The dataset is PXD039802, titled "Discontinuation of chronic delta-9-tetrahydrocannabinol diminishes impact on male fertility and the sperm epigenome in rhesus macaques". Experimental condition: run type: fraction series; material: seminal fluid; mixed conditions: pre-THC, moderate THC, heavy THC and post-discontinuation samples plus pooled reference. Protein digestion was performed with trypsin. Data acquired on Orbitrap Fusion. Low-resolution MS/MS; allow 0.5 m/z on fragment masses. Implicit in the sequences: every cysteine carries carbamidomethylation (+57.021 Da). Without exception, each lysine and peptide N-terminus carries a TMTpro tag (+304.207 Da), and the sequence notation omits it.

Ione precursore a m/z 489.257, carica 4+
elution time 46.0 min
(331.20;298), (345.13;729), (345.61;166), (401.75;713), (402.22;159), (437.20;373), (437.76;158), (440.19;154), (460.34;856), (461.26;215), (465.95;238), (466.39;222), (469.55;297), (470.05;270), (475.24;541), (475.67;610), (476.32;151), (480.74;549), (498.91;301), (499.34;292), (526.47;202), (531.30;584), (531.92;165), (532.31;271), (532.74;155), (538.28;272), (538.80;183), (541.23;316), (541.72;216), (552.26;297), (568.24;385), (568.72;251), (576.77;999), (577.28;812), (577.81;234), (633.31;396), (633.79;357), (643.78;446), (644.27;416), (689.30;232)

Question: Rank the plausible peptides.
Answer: SCHLAMAPNHAVVSR
Chance of being right: 99%

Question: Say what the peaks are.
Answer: b3²⁺ 345.13, b4²⁺ 401.75, b5²⁺ 437.20, y8²⁺ 440.19, y4 460.34, y4 isotope 461.26, y5 531.30, b7²⁺ 538.28, y10²⁺ 541.23, b2 552.26, y11²⁺ 576.77, y12²⁺ 633.31, b9²⁺ 643.78, b3 689.30

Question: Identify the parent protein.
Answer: Lactotransferrin (LTF, F7BYZ5), residues 644 to 658 (shared; other genes: 1).

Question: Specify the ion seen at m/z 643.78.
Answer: The m/z 643.78 peak is b9²⁺, meaning the first 9 residues (SCHLAMAPN), charge 2+.